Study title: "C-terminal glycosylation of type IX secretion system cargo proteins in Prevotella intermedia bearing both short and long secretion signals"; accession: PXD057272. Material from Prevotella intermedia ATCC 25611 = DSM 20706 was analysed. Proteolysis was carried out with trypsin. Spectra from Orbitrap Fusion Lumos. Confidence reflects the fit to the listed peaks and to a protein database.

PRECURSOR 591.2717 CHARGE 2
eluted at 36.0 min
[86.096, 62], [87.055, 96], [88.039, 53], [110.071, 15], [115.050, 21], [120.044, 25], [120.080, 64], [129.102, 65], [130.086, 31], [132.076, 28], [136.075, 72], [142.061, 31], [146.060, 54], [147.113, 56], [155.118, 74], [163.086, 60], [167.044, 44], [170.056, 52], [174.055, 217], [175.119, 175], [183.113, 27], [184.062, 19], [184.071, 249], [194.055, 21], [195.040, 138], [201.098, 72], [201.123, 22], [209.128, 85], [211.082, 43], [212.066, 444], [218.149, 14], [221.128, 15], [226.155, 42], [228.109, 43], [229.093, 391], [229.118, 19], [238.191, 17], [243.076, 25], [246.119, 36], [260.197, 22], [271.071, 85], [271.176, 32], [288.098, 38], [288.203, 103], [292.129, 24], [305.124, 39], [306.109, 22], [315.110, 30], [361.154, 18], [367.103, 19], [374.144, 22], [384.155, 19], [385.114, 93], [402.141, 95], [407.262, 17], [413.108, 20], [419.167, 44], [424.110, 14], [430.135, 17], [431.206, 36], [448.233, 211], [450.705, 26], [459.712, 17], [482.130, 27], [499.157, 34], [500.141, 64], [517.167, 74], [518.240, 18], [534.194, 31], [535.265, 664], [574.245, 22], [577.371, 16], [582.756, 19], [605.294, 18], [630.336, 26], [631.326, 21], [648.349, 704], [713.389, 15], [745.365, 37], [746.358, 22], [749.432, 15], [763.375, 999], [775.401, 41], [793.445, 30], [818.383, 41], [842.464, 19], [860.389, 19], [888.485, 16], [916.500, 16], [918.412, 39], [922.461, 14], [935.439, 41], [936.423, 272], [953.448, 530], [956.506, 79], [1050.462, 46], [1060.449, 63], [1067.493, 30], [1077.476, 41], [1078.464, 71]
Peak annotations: 175.119 y1, 288.203 y2, 448.233 y3, 535.265 y4, 648.349 y5, 763.375 y6, 953.448 y7, 1067.493 y8, 229.093 b2, 419.167 b3, 534.194 b4, 271.176 y2-NH3, 431.206 y3-NH3, 518.240 y4-NH3, 630.336 y5-H2O, 631.326 y5-NH3, 745.365 y6-H2O, 935.439 y7-H2O, 936.423 y7-NH3, 1050.462 y8-NH3, 211.082 b2-H2O, 212.066 b2-NH3, 402.141 b3-NH3, 517.167 b4-NH3, 87.055 a1, 201.098 a2, 582.756 precursor-NH3^2+, 183.113 internal LS-H2O, 201.123 internal LS, 229.118 internal DL, 305.124 internal NW(+3.99), 306.109 internal W(+3.99)D, 361.154 internal LSC(+57.02), 86.096 Imm-L/I, 88.039 Imm-D
Ranking:
- NNW(+3.99)DLSC(+57.02)LR | strong
Mods: oxidation to kynurenine on W3 and carbamidomethylation on C7
Matched intensity: 66%
Bond coverage: 8 of 8
Neutral mass: 1180.529 Da
Order taken from the database: none